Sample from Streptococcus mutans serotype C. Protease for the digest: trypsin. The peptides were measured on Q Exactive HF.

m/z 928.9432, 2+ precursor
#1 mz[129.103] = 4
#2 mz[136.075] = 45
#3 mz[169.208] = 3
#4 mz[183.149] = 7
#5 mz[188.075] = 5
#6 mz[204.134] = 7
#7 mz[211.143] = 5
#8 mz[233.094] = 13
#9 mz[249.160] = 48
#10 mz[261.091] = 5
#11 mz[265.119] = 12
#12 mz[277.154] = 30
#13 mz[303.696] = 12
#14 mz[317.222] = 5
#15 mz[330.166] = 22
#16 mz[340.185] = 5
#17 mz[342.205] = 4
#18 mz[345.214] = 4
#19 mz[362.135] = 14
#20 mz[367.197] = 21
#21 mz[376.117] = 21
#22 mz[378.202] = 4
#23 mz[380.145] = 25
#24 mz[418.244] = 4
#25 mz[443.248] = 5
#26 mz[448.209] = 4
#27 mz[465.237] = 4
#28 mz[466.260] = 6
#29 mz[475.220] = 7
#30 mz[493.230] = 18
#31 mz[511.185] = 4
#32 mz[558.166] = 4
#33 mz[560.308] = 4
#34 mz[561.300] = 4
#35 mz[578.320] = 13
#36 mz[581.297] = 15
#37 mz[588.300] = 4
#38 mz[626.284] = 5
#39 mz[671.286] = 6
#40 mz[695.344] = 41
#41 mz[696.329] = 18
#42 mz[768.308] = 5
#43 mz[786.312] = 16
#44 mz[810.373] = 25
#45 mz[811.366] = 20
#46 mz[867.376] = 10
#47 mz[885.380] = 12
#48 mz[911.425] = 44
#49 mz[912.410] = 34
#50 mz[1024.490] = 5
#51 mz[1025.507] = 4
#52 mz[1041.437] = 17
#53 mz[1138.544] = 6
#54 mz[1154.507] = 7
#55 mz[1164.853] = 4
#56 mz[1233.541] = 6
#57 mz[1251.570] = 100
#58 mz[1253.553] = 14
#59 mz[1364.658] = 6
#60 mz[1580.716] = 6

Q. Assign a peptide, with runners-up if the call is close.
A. LYTDLPLETDDDVYGK
Reliability: very strong, 99%

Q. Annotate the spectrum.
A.
- 204.134: y2 +GK
- 367.197: y3 +Y
- 466.260: y4 +V
- 581.297: y5 +D
- 1041.437: y9
- 1154.507: y10 +L
- 1251.570: y11 +P
- 626.284: y11^2
- 1364.658: y12 +L
- 1580.716: y14 +TD
- 277.154: b2 +LY
- 378.202: b3 +T
- 493.230: b4 +D
- 129.103: y1-H2O
- 475.220: b4-H2O
- 588.300: b5-H2O
- 249.160: a2
- 465.237: a4
- 183.149: int(LP-CO)
- 211.143: int(LP)
- 265.119: int(YT)
- 330.166: int(TDL)
- 340.185: int(PLE)
- 362.135: int(YTD-H2O)
- 380.145: int(YTD)
- 671.286: int(PLETDD)
- 136.075: Y immonium

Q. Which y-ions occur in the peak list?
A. y2, y3, y4, y5, y9, y10, y11, y12 and y14.

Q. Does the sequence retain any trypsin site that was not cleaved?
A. None present.

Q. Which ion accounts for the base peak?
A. m/z 1251.570 is identified as y11, representing the last 11 residues (PLETDDDVYGK), charge 1+.

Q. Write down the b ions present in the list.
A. b2, b3 and b4.